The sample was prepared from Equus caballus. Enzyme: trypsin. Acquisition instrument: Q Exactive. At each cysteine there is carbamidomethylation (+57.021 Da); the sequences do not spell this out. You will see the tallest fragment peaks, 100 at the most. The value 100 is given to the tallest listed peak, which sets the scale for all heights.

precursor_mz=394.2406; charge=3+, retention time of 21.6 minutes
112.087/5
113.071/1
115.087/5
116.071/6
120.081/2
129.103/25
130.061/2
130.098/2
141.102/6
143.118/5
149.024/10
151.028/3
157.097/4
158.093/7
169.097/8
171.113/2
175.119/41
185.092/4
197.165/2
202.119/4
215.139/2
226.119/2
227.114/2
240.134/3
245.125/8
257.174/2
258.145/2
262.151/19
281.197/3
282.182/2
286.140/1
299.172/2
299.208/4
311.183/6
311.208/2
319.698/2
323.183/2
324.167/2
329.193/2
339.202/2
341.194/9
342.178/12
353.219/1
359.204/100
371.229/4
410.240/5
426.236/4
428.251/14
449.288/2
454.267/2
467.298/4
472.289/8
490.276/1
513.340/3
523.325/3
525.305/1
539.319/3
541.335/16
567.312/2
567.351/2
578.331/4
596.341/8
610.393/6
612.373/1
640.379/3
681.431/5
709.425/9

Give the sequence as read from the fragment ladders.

With m/z 394.2406 and charge 3+, the precursor has a neutral mass of 1179.700 Da.

Here is the y series, read from the C-terminus and starting from water plus a proton (19.018):
y1 175.119: +156.101 = R
y2 262.151: +87.032 = S
y3 359.204: +97.053 = P
y4 472.289: +113.085 = L/I
y6 640.379: +168.090 = a mass that would fit A + P
MH+ exceeds the last y ion by 540.33, corresponding to an unassigned stretch

b ladder, starting at 1.007 for a proton, read from the N-terminus:
b2 171.113: +170.106 = a mass that would fit A + V, or G + L/I
b3 299.208: +128.095 = K
b4 428.251: +129.043 = E
b5 541.335: +113.084 = L/I
b7 709.425: +168.090 = a mass that would fit A + P

Result: [170.106 Da]KEL[168.090 Da]LPSR, incomplete where a mass is shown. L = Leu or Ile.

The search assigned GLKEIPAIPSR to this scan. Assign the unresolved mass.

GL accounts for the 170.106 gap (calc. 170.106).
PA accounts for the 168.090 gap (calc. 168.090).
Its calculated mass is 1179.698 Da, and the precursor gives 1179.700.

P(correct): 0.99
Peak identities: immonium R-17 112.087, b(3)-18(2+) 141.102, a(2) 143.118, internal PS-28 157.097, y(1)-17 158.093, internal PA 169.097, b(2) 171.113, y(1) 175.119, internal PS 185.092, internal KE-18 240.134, y(2)-17 245.125, internal KE 258.145, y(2) 262.151, b(3)-18 281.197, b(3)-17 282.182, b(3) 299.208, b(6)-17(2+) 311.183, b(6)(2+) 319.698, y(3)-18 341.194, y(3)-17 342.178, internal LKE-18 353.219, y(3) 359.204, internal LKE 371.229, b(4)-18 410.240, b(4) 428.251, y(4) 472.289, a(5) 513.340, b(5)-18 523.325, b(5) 541.335, y(6) 640.379, a(7) 681.431, b(7) 709.425